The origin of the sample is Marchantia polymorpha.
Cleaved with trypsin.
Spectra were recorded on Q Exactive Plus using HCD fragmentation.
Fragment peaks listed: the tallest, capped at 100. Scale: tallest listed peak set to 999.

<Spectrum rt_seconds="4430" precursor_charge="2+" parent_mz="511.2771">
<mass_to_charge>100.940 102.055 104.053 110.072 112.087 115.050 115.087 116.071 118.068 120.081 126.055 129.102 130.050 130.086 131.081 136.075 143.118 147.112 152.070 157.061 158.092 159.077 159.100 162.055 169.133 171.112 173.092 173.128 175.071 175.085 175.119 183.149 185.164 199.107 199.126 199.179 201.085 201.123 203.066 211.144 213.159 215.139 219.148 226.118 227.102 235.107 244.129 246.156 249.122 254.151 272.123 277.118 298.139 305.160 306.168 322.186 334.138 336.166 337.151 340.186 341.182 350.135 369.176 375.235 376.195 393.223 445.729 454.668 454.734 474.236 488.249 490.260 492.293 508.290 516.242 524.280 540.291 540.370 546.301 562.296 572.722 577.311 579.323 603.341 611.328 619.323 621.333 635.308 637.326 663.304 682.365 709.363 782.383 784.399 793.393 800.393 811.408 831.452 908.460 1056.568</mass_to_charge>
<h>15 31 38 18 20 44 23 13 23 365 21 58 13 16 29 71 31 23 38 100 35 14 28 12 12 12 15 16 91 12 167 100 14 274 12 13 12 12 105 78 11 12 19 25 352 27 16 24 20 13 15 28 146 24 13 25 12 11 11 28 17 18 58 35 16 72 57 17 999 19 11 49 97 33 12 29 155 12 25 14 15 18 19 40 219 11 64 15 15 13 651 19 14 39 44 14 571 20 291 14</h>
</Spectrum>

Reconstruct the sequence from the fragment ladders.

The precursor has m/z 511.2771 and charge 2+, which gives a neutral mass of 1020.540 Da.

y ladder from the C-terminus, baseline water + proton = 19.018:
y1 175.119: +156.101 = R
y2 246.156: +71.037 = A
y3 393.223: +147.067 = F
y4 540.291: +147.068 = F
y5 611.328: +71.037 = A
y6 682.365: +71.037 = A
y7 811.408: +129.043 = E
y8 908.460: +97.052 = P
Gap from the last y ion to MH+: 113.09 = L/I

b series, N-terminal end first, starting from the mass of a proton (1.007):
b2 211.144: +210.137 = a gap (could be L/I + P, in either order)
b3 340.186: +129.042 = E

Match: IPEAAFFAR, calculated mass 1020.539 Da. Telling L from I takes more than these masses.

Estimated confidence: confident, 99%
Ions assigned: [(175.12, "y1"), (246.16, "y2"), (393.22, "y3"), (540.29, "y4"), (611.33, "y5"), (306.17, "y5²⁺"), (682.37, "y6"), (811.41, "y7"), (908.46, "y8"), (454.73, "y8²⁺"), (211.14, "b2"), (340.19, "b3"), (158.09, "y1-NH3"), (376.20, "y3-NH3"), (793.39, "y7-H2O"), (445.73, "y8-H2O²⁺"), (183.15, "a2"), (173.09, "internal-EA-CO"), (199.11, "internal-PE-CO"), (201.09, "internal-EA"), (227.10, "internal-PE"), (272.12, "internal-EAA"), (298.14, "internal-PEA"), (369.18, "internal-PEAA"), (516.24, "internal-PEAAF"), (102.06, "imm(E)"), (112.09, "imm(R-NH3)"), (120.08, "imm(F)")]
Likely also present: MDKVPQEVIDSIR, 3+, precursor 510.61. Ions: y3 375.24, b4 474.24, y4 490.26, y5 603.34, y7 831.45, y9 1056.57